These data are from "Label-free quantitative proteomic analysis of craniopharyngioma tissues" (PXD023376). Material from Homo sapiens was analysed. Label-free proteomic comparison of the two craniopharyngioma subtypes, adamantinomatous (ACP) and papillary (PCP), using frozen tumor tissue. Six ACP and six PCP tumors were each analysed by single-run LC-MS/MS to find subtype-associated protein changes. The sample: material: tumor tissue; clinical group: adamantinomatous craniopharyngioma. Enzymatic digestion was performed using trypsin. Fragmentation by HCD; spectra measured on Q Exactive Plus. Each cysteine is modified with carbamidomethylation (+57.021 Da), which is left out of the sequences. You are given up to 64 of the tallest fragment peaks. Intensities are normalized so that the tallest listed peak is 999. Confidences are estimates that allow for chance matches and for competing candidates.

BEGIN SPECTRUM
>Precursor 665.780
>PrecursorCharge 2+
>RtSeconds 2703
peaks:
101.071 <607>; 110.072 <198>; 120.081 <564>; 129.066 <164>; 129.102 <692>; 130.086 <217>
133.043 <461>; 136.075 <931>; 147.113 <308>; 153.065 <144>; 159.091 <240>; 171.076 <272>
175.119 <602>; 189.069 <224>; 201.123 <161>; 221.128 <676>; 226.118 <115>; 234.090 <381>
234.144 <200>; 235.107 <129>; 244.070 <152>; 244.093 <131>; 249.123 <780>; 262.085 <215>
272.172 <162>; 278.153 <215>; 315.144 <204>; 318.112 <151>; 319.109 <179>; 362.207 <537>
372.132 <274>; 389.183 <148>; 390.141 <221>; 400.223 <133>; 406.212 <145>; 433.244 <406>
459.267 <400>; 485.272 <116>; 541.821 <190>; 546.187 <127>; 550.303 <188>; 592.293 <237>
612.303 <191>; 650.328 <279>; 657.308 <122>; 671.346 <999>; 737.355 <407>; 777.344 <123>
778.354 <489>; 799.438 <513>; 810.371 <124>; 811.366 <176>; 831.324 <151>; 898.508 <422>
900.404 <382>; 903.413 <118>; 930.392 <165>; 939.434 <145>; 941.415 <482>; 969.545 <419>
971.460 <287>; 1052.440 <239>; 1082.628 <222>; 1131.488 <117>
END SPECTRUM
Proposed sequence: CTQYGEWQMK [0.99]
Elemental formula: C57H83N15O18S2; Matched intensity: 34%; Bonds covered: 7 of 9; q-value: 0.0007; Protein: Laminin subunit beta-3 (LAMB3, Q13751); Organism: Homo sapiens; Neutral mass: 1329.545 Da; Specificity: one end was not made by the enzyme; Residues whose order the peaks leave open: C1-T2, G5-E6
Peak identities: immonium Q (101.071), y1-H2O (129.102), y1-NH3 (130.086), a1 (133.043), immonium Y (136.075), y1 (147.113), immonium W (159.091), a2 (234.090), b2 (262.085), y2 (278.153), b3-H2O (372.132), y3-NH3 (389.183), b3 (390.141), y3 (406.212), y4 (592.293), y6 (778.354), y7 (941.415), y8-NH3 (1052.440)